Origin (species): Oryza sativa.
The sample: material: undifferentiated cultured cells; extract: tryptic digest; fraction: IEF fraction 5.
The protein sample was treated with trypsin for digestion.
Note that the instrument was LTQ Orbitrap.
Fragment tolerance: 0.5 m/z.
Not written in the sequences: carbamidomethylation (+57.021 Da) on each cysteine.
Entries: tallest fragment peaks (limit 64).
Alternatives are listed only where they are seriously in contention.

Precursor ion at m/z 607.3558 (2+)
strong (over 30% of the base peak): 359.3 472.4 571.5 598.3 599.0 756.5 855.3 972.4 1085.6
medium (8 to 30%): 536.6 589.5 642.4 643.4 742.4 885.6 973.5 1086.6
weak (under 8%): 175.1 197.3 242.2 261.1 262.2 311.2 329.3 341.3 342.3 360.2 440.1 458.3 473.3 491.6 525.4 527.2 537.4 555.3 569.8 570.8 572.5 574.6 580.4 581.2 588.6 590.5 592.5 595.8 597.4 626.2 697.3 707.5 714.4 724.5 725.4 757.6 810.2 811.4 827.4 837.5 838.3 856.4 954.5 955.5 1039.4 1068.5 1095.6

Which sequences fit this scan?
{"KLSENAVLPSR": 0.99}

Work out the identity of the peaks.
175.1 y1, 262.2 y2, 359.3 y3, 472.4 y4, 571.5 y5, 642.4 y6, 756.5 y7, 885.6 y8, 972.4 y9, 1085.6 y10, 242.2 b2, 329.3 b3, 458.3 b4, 742.4 b7, 855.3 b8, 342.3 y3-NH3, 954.5 y9-H2O, 955.5 y9-NH3, 311.2 b3-H2O, 555.3 b5-NH3, 724.5 b7-H2O, 725.4 b7-NH3, 837.5 b8-H2O, 598.3 p-H2O^2+, 360.2 y3 iso1, 473.3 y4 iso1, 757.6 y7 iso1, 856.4 b8 iso1, 973.5 y9 iso1, 1086.6 y10 iso1

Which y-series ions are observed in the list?
y1, y2, y3, y4, y5, y6, y7, y8, y9 and y10.